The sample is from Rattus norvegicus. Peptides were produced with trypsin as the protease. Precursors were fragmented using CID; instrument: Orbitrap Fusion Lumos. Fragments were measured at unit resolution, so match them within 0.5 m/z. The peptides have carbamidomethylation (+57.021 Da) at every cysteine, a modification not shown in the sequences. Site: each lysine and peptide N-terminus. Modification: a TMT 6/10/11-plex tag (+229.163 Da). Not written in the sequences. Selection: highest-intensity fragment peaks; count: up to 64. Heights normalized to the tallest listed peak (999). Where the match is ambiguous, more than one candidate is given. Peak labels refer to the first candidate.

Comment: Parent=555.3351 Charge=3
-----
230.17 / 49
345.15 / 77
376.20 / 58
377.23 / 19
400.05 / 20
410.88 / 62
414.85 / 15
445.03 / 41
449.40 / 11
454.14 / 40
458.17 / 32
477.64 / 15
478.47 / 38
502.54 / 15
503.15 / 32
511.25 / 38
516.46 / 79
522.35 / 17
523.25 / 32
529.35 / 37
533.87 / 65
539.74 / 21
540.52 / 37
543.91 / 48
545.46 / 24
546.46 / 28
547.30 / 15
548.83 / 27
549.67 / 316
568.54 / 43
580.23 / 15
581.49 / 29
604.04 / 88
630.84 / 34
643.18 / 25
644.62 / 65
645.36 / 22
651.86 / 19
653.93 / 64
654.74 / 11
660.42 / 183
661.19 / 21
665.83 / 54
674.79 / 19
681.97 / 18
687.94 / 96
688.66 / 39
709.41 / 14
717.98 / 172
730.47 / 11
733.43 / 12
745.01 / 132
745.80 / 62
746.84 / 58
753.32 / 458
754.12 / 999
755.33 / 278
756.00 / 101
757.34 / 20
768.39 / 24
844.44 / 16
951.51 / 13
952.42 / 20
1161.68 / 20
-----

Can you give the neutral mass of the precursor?
Taking the proton mass 1.00728 off the m/z and then multiplying by 3 gives 1662.983 Da.

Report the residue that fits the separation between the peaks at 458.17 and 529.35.
With a residue mass of 71.04, alanine (A) matches the gap of 71.18.

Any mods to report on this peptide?
No.

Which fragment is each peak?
{"549.67": "prec-H2O+++", "660.42": "y8++", "604.04": "y7++", "345.15": "b1", "410.88": "y3++", "376.20": "y1", "568.54": "y6++", "529.35": "b3", "458.17": "b2", "643.18": "b4", "377.23": "y1 iso1", "844.44": "b6"}

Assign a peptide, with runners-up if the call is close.
1) DLANNSSKK (prob. 0.99)

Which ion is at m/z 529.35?
m/z 529.35, ion b3, the first 3 residues (DLA), charge 1+.